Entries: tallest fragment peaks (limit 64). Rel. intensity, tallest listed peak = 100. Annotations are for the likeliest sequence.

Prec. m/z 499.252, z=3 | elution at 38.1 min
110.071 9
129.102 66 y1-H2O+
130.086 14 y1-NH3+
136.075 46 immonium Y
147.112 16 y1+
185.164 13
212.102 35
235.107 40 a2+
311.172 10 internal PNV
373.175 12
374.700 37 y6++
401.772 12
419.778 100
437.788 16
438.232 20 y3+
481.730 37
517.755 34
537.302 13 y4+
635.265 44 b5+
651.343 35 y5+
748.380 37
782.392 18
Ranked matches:
* DFKEDLPNVYQK, probability 99%
Mods: none
Elemental formula: C68H102N16O22
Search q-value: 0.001

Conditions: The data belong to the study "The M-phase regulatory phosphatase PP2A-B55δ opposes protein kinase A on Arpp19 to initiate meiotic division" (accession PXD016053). The sample was sourced from Xenopus laevis. The digest was prepared with trypsin. MS instrument: Q Exactive Plus.